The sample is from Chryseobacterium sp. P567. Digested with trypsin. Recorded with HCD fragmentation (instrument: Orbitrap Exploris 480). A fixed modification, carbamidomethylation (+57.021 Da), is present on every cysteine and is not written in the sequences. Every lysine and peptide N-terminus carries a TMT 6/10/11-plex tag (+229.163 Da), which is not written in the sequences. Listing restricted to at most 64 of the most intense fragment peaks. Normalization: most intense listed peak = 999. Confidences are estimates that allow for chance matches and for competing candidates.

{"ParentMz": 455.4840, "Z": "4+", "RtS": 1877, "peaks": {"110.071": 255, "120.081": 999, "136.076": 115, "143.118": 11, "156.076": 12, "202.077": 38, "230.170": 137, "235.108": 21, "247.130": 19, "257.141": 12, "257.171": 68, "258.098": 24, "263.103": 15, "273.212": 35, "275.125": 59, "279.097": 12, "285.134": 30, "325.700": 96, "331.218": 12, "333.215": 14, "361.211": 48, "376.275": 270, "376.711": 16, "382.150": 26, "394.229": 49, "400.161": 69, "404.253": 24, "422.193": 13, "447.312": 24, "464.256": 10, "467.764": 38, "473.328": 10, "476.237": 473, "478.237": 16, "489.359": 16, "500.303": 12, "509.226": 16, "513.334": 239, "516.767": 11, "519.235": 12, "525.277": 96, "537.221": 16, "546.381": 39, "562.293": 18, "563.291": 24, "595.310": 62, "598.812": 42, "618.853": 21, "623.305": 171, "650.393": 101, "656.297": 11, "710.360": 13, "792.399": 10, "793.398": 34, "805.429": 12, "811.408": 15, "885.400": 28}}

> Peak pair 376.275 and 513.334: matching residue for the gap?
Here the gap is 137.059, a match for histidine (H) with its residue mass of 137.059.

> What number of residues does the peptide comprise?
It contains 10 residues.

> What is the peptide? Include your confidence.
  MDFFDFHHHK (confidence 0.99)

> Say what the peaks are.
y1 at 376.28, y2 at 513.33, y2++ at 257.17, y3 at 650.39, y3++ at 325.70, y4++ at 394.23, y5++ at 467.76, y6++ at 525.28, y7++ at 598.81, b1 at 361.21, b2 at 476.24, b3 at 623.31, b5 at 885.40, y6-NH3++ at 516.77, a1 at 333.22, a3 at 595.31, internal DF-CO at 235.11, internal HH-CO at 247.13, internal FH-CO at 257.14, internal DF at 263.10, internal HH at 275.13, internal FH at 285.13, internal DFH at 400.16, internal FHH at 422.19, internal DFHH at 537.22, immonium H at 110.07, immonium F at 120.08, tag ion at 230.17